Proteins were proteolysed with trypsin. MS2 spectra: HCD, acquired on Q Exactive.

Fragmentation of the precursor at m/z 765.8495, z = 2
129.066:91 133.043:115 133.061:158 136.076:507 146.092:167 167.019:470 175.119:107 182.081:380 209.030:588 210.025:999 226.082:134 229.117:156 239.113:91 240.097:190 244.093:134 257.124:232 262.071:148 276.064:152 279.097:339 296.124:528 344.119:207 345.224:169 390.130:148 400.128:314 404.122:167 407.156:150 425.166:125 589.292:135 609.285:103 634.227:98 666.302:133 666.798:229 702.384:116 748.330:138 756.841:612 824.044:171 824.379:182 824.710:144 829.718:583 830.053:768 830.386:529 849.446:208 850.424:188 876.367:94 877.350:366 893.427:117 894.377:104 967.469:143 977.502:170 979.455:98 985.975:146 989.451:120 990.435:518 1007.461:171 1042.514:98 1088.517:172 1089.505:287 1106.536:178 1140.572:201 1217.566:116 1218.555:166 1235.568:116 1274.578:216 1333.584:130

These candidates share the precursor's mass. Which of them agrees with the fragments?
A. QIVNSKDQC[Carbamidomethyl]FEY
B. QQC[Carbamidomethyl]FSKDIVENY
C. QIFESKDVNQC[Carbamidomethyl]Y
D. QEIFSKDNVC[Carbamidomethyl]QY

B

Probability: 99%
Ion assignments: 182.08 -> y1 +Y, 296.12 -> y2 +N, 425.17 -> y3 +E, 967.47 -> y8, 1274.58 -> y10 +C[Carbamidomethyl]F, 257.12 -> b2 +QQ, 894.38 -> b7, 1007.46 -> b8 +I, 1106.54 -> b9 +V, 1235.57 -> b10 +E, 279.10 -> y2-NH3, 407.16 -> y3-H2O, 239.11 -> b2-H2O, 240.10 -> b2-NH3, 400.13 -> b3-NH3, 634.23 -> b5-NH3, 876.37 -> b7-H2O, 877.35 -> b7-NH3, 989.45 -> b8-H2O, 990.44 -> b8-NH3, 1088.52 -> b9-H2O, 1089.51 -> b9-NH3, 1217.57 -> b10-H2O, 1218.56 -> b10-NH3, 609.29 -> b10-H2O++, 666.30 -> b11-H2O++, 666.80 -> b11-NH3++, 756.84 -> prec-H2O++, 226.08 -> int EN-H2O, 229.12 -> int DI, 244.09 -> int EN, 133.04 -> imm(C(cam)), 136.08 -> imm(Y)